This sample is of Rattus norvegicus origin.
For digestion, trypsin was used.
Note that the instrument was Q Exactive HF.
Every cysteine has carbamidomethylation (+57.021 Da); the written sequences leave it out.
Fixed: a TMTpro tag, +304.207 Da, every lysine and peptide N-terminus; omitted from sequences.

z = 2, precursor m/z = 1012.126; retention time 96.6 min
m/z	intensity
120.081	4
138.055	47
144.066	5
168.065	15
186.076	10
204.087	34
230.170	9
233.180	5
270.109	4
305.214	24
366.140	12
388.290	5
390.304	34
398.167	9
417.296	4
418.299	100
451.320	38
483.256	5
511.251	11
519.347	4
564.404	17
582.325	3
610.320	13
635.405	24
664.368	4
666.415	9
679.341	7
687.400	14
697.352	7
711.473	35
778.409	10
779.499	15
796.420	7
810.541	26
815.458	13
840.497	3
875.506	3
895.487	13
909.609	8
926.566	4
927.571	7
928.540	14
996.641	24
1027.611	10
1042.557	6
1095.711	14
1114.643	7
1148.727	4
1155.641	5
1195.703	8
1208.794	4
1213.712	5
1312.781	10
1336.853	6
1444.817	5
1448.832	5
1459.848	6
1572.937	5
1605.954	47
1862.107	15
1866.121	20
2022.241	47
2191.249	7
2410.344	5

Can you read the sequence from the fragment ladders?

With a charge of 2+, the precursor at m/z 1012.126 amounts to 2022.237 Da as a neutral molecule.

y series (read from the C-terminus; start 19.018, water plus a proton):
y1 451.320: +432.302 = K(+304.21)
y2 564.404: +113.084 = L/I
y3 711.473: +147.069 = F
y4 810.541: +99.068 = V
y5 909.609: +99.068 = V
y6 996.641: +87.032 = S
y7 1095.711: +99.070 = V
y8 1208.794: +113.083 = L/I
y9 1336.853: +128.059 = Q
y ion 1605.954: +269.101 = a gap that this step does not resolve
End of the y ladder to MH+: 417.29 = L/I with the terminal +304.21

Here is the b series, read from the N-terminus and starting from a proton (1.007):
b1 418.299: +417.292 = L/I with the terminal +304.21
b ion 687.400: +269.101 = a gap that this step does not resolve
b ion 815.458: +128.058 = Q
b ion 928.540: +113.082 = L/I
b ion 1027.611: +99.071 = V
b ion 1114.643: +87.032 = S
b ion 1213.712: +99.069 = V
b ion 1312.781: +99.069 = V
b ion 1459.848: +147.067 = F
b ion 1572.937: +113.089 = L/I
Gap between the last b ion and the whole peptide (MH+, less water): 432.30 = K(+304.21)

These singly charged ions give only part of the sequence: L(269.101 Da)QLVSVVFLK. L is written for L/I.

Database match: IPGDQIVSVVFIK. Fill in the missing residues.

PGD accounts for the 269.101 gap (calc. 269.101).
Calculated mass 2022.237 Da; observed 2022.237 Da.

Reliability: 99%
Peak labels: imm F (120.08), internal PGD (270.11), whole tag (305.21), a1 (390.30), internal PGDQ (398.17), b1 (418.30), y1 (451.32), internal PGDQI (511.25), y2 (564.40), internal PGDQIV (610.32), b4 (687.40), y3 (711.47), y4 (810.54), b5 (815.46), y5 (909.61), b6 (928.54), y6 (996.64), b7 (1027.61), y7 (1095.71), b8 (1114.64), b9-H2O (1195.70), y8 (1208.79), b9 (1213.71), b10 (1312.78), y9 (1336.85), b11 (1459.85), b12 (1572.94), y12 (1605.95)